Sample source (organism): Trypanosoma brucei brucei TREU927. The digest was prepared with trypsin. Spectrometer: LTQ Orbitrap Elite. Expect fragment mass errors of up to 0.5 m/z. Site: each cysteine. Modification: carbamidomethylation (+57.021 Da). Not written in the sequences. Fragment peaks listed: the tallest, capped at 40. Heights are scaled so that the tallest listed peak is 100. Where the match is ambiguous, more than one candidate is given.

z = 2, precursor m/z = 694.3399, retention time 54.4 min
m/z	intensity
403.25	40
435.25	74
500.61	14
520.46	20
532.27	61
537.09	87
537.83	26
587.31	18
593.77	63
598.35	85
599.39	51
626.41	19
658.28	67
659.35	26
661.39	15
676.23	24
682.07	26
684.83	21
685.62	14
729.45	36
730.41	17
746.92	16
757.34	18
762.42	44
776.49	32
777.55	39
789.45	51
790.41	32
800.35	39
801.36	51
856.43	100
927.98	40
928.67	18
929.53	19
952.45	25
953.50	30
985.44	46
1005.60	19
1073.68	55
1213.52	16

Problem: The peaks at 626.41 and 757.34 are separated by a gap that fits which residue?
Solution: The spacing comes out at 130.93. That corresponds to methionine (M), residue mass 131.04.

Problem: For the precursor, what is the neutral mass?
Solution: The expression (m/z − 1.00728) × 2 evaluates to 1386.665 Da.

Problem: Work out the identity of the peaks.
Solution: [(403.25, "y3 +PMR"), (532.27, "y4 +E"), (762.42, "y6 +MV"), (1005.60, "y9 +SGV"), (626.41, "b7"), (757.34, "b8 +M"), (856.43, "b9 +V"), (985.44, "b10 +E"), (1213.52, "b12 +PM")]

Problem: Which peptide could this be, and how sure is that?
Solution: [Gln->pyro-Glu]-QSALSGVMVEPMR (confidence 99%)

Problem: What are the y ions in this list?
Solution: y3, y4, y6 and y9.

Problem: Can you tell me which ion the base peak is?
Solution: Peak at m/z 856.43, assigned b9: the first 9 residues (QSALSGVMV), charge 1+.